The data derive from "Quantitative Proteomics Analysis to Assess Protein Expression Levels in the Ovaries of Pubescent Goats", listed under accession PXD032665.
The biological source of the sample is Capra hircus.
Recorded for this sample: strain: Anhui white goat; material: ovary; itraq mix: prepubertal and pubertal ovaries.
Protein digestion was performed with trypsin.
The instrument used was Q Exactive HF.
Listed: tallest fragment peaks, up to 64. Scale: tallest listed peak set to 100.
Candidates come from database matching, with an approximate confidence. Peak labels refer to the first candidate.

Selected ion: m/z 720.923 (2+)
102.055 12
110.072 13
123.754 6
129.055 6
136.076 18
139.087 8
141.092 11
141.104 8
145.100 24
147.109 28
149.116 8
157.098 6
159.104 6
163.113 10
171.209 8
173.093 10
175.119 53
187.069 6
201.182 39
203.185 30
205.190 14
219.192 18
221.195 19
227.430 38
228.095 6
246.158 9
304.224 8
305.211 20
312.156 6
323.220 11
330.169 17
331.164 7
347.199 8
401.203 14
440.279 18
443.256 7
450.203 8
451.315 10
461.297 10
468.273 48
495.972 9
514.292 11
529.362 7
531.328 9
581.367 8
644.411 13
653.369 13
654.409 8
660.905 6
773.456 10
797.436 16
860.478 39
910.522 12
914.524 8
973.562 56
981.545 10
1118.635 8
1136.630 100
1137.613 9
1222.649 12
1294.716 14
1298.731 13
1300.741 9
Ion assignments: 102.055 is Imm-E, 136.076 is Imm-Y, 175.119 is y1, 246.158 is y2, 305.211 is intact tag, 312.156 is internal-ISE-H2O, 330.169 is internal-ISE, 347.199 is y3, 401.203 is internal-SELA, 440.279 is a1, 443.256 is y4-NH3, 468.273 is b1, 514.292 is y5-NH3, 531.328 is y5, 581.367 is b2, 644.411 is y6, 773.456 is y7, 797.436 is b4, 860.478 is y8, 910.522 is b5, 973.562 is y9, 981.545 is b6
Peptide candidates:
1. (itraq8)-YISELAITAR (prob. 0.99)
Modified residues: an iTRAQ 8-plex tag on the N-terminus; Molecular formula: C58[13C]7H109N16[15N]O19; Calculated monoisotopic mass: 1439.8291 Da; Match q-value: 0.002; Precursor neutral mass: 1439.831 Da